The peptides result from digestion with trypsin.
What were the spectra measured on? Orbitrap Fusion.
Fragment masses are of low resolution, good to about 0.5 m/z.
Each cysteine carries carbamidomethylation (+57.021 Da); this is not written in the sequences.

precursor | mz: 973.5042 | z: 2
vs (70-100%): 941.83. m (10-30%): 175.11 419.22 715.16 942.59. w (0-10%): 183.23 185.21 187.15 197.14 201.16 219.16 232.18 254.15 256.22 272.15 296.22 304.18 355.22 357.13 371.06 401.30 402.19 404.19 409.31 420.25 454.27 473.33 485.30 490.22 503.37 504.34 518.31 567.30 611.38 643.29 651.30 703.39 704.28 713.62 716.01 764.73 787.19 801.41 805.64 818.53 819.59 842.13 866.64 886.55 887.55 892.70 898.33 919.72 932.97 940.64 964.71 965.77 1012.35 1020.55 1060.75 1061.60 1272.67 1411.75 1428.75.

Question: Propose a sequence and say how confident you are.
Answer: VTAM(+15.99)VPVVLSDDAETARR 99%

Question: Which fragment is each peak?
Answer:
175.11: y1
503.37: y4
703.39: y6
818.53: y7
1020.55: y9
567.30: y10++
1428.75: y13
715.16: y13++
201.16: b2
272.15: b3
419.22: b4
518.31: b5
485.30: y4-H2O
801.41: y7-NH3
1411.75: y13-NH3
183.23: b2-H2O
254.15: b3-H2O
401.30: b4-H2O
490.22: a5
420.25: b4 13C
704.28: y6 13C
819.59: y7 13C

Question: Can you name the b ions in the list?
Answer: b2, b3, b4 and b5.

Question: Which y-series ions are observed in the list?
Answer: y1, y4, y6, y7, y9, y10 and y13.

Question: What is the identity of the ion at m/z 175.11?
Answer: The ion y1 accounts for m/z 175.11: the last residue (R), charge 1+.